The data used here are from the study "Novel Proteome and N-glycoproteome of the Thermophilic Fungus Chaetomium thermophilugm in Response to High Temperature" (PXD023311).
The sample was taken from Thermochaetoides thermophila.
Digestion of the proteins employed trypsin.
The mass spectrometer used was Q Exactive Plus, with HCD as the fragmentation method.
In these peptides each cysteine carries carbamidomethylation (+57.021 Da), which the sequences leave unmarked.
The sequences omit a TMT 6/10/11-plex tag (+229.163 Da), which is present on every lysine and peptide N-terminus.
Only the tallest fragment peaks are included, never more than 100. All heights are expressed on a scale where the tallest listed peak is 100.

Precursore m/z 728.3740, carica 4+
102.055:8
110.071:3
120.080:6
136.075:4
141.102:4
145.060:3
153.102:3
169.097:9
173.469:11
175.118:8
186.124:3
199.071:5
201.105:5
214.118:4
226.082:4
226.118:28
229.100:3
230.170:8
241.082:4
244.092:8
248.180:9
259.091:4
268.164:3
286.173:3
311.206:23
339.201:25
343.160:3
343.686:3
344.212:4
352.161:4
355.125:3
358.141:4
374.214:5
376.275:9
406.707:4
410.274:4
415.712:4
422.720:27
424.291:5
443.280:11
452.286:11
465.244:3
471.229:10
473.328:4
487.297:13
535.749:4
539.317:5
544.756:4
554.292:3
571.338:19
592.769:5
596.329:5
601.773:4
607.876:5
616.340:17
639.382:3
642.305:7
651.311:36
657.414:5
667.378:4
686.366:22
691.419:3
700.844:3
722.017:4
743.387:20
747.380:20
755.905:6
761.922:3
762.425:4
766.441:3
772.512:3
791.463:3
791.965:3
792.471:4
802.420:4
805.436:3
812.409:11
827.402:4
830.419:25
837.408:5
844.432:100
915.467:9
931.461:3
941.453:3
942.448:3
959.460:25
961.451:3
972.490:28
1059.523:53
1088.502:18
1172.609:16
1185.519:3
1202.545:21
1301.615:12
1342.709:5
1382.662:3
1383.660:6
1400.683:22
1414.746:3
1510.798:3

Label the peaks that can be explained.
  175.118 y1 +R
  374.214 y3 +QA
  487.297 y4 +L
  616.340 y5 +E
  747.380 y6 +M
  844.432 y7 +P
  422.720 y7++
  915.467 y8 +A
  972.490 y9 +G
  1059.523 y10 +S
  1172.609 y11 +I
  1342.709 y13 +GL
  1510.798 y15 +PA
  755.905 y15++
  805.436 y16++ +V
  344.212 b1 +N
  443.280 b2 +V
  571.338 b3 +Q
  686.366 b4 +D
  743.387 b5 +G
  830.419 b6 +S
  959.460 b7 +E
  1088.502 b8 +E
  1202.545 b9 +N
  1301.615 b10 +V
  1400.683 b11 +V
  827.402 y7-NH3
  812.409 b6-H2O
  941.453 b7-H2O
  1185.519 b9-NH3
  1382.662 b11-H2O
  1383.660 b11-NH3
  802.420 a6
  931.461 a7
  141.102 PA-CO internal
  145.060 GS internal
  169.097 PA internal
  186.124 NV-CO internal
  201.105 PM-CO internal
  214.118 NV internal
  226.118 PAG internal
  229.100 PM internal
  241.082 EE-H2O internal
  244.092 QD internal
  259.091 EE internal
  268.164 VPA internal
  339.201 PAGL internal
  343.160 VQD internal
  358.141 PME internal
  452.286 PAGLI internal
  471.229 PMEL internal
  539.317 PAGLIS internal
  102.055 immonium E
  230.170 cleaved tag

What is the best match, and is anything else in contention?
NVQDGSEENVVPAGLISGAPMELQAR (99%)

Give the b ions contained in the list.
b1, b2, b3, b4, b5, b6, b7, b8, b9, b10 and b11.

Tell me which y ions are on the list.
y1, y3, y4, y5, y6, y7, y8, y9, y10, y11, y13, y15 and y16.